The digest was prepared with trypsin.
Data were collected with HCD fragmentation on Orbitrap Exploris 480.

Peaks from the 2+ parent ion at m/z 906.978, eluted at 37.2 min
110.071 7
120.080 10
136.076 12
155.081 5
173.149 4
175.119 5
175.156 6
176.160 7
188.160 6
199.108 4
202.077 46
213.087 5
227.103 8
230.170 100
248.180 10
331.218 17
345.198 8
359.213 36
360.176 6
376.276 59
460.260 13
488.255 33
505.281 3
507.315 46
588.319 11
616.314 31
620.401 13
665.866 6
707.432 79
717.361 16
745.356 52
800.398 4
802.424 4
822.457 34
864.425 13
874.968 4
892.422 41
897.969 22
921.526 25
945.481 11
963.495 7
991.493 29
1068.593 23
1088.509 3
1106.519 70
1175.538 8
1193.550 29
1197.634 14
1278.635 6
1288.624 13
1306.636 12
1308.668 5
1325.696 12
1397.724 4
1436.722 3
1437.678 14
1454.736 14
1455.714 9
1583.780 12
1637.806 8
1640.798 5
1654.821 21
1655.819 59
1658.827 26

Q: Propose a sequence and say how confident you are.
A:
1. (+229.16)-EEQEFVDSIMK(+229.16) (prob. 0.99)

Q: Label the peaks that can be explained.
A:
376.276 → y1 +K(+229.16)
507.315 → y2 +M
620.401 → y3 +I
707.432 → y4 +S
822.457 → y5 +D
921.526 → y6 +V
1068.593 → y7 +F
1197.634 → y8 +E
1325.696 → y9 +Q
1454.736 → y10 +E
359.213 → b1 +(+229.16)-E
488.255 → b2 +E
616.314 → b3 +Q
745.356 → b4 +E
892.422 → b5 +F
991.493 → b6 +V
1106.519 → b7 +D
1193.550 → b8 +S
1306.636 → b9 +I
1437.678 → b10 +M
1308.668 → y9-NH3
1436.722 → y10-H2O
1088.509 → b7-H2O
1175.538 → b8-H2O
1288.624 → b9-H2O
331.218 → a1
460.260 → a2
588.319 → a3
717.361 → a4
864.425 → a5
963.495 → a6
1278.635 → a9
897.969 → prec-H2O++
120.080 → F immonium
230.170 → cleaved tag

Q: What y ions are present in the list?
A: y1, y2, y3, y4, y5, y6, y7, y8, y9 and y10.

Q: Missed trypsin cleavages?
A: It has none.

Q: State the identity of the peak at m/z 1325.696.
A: That peak, m/z 1325.696, is y9: the last 9 residues (QEFVDSIMK), charge 1+.